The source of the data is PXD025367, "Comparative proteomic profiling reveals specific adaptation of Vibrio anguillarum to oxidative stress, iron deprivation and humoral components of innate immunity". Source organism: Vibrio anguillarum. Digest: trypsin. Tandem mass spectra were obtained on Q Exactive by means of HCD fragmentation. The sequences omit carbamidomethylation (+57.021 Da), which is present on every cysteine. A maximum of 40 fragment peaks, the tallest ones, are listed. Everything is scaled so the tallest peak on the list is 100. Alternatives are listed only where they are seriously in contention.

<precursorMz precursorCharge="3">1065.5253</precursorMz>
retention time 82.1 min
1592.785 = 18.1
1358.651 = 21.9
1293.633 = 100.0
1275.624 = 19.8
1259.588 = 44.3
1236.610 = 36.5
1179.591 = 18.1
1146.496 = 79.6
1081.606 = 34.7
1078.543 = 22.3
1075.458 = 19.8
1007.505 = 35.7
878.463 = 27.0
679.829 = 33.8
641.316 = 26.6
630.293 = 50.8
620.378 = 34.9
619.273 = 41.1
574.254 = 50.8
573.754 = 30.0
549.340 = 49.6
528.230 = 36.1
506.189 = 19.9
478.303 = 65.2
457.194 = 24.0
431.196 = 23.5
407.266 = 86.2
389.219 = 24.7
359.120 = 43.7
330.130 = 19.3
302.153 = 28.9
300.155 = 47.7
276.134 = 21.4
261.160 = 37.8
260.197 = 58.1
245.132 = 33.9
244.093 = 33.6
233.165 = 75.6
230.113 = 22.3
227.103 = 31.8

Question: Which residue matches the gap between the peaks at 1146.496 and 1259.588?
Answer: Gap 113.092: leucine or isoleucine (L/I), residue mass 113.084.

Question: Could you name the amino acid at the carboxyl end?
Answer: Residue: lysine (K).

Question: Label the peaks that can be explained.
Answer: 260.20 -> y2 +IK, 407.27 -> y3 +F, 478.30 -> y4 +A, 549.34 -> y5 +A, 620.38 -> y6 +A, 878.46 -> y8 +EE, 1007.51 -> y9 +E, 1078.54 -> y10 +A, 1179.59 -> y11 +T, 1236.61 -> y12 +G, 1293.63 -> y13 +G, 1592.79 -> y16 +GEI, 261.16 -> b2 +LF, 389.22 -> b3 +Q, 619.27 -> b5 +DD, 1075.46 -> b9, 1146.50 -> b10 +A, 1259.59 -> b11 +I, 1358.65 -> b12 +V, 1275.62 -> y13-H2O, 233.17 -> a2, 227.10 -> PE internal, 230.11 -> GTA internal, 244.09 -> QD internal, 245.13 -> MI internal, 276.13 -> FQ internal, 300.16 -> IGE internal, 302.15 -> MIG internal, 330.13 -> AEE internal, 359.12 -> QDD internal, 431.20 -> MIGE internal, 457.19 -> PETE internal, 506.19 -> FQDD internal, 528.23 -> PETEA internal, 641.32 -> PETEAI internal

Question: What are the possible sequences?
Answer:
  LFQDDPETEAIVMIGEIGGTAEEEAAAFIK [99%]

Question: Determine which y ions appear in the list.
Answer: y2, y3, y4, y5, y6, y8, y9, y10, y11, y12, y13 and y16.